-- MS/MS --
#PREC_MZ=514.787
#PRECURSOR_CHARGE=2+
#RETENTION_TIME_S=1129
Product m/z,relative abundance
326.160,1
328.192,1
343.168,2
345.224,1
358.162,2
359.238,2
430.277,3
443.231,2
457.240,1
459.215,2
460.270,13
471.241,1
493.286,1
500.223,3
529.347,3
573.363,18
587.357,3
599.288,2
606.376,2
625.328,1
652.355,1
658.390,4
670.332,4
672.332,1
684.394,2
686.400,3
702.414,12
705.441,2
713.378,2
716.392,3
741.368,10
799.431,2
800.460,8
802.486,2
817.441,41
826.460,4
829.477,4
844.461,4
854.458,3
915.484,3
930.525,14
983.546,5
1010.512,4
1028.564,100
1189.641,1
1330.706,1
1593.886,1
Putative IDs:
#1 [Formyl]-RWEVAALR (0.35)
#2 anything else (0.65)
Measured neutral mass: 1027.559 Da
Marked peaks: 359.238 is y3, 430.277 is y4, 529.347 is y5, 658.390 is y6, 844.461 is y7, 500.223 is b3, 599.288 is b4, 670.332 is b5, 741.368 is b6, 854.458 is b7, 826.460 is y7-H2O, 713.378 is a6, 1028.564 is prec

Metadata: The material is from Mus musculus. The sample: extract: BONCAT-labelled protein enrichment (DBCO beads). The digesting enzyme was trypsin. Note that the instrument was timsTOF Pro.